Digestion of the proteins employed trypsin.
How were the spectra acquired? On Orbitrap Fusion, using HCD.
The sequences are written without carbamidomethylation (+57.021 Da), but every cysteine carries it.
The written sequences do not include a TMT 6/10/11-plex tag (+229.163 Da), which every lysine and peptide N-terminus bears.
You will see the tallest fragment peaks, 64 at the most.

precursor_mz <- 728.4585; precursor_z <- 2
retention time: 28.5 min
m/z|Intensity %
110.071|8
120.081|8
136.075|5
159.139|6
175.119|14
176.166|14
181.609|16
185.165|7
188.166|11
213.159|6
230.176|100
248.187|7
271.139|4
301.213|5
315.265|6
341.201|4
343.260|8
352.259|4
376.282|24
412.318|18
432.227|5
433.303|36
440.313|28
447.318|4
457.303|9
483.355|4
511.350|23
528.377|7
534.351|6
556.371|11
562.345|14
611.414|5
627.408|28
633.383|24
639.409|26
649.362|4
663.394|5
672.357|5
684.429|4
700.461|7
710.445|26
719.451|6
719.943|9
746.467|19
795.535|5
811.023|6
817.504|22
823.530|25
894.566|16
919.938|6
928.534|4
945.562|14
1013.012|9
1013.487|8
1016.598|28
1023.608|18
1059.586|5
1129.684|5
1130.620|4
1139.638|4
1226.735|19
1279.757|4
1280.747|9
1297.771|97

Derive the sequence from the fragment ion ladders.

The precursor has m/z 728.4585 and charge 2+, which gives a neutral mass of 1454.902 Da.

The y series goes from the C-terminus, and its starting value is water plus a proton (19.018):
y1 376.282: +357.264 = K(+229.16)
y2 433.303: +57.021 = G
y3 562.345: +129.042 = E
y4 633.383: +71.038 = A
y5 746.467: +113.084 = L/I
y6 817.504: +71.037 = A
y7 945.562: +128.058 = Q
y8 1016.598: +71.036 = A
y9 1129.684: +113.086 = L/I
Spacing between the final y ion and MH+: 326.23 = P with the terminal +229.16

From a start of one proton (1.007), the b ions read from the N-terminal end:
b2 440.313: +439.306 = perhaps L/I + P, after taking off the terminal +229.16 (order unknown)
b3 511.350: +71.037 = A
b4 639.409: +128.059 = Q
b5 710.445: +71.036 = A
b6 823.530: +113.085 = L/I
b7 894.566: +71.036 = A
b8 1023.608: +129.042 = E
Delta (MH+ - H2O - last b): 414.29 = perhaps G + K(+229.16) (order unknown)

For the matched peptide, PIAQALAEGK, the calculated mass is 1454.886 Da. Telling L from I takes more than these masses.

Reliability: 99%
Assigned peaks:
376.282	y1
412.318	a2
433.303	y2
440.313	b2
483.355	a3
511.350	b3
562.345	y3
611.414	a4
633.383	y4
639.409	b4
710.445	b5
719.451	p-H2O++
719.943	p-NH3++
746.467	y5
795.535	a6
817.504	y6
823.530	b6
894.566	b7
928.534	y7-NH3
945.562	y7
1016.598	y8
1023.608	b8
1129.684	y9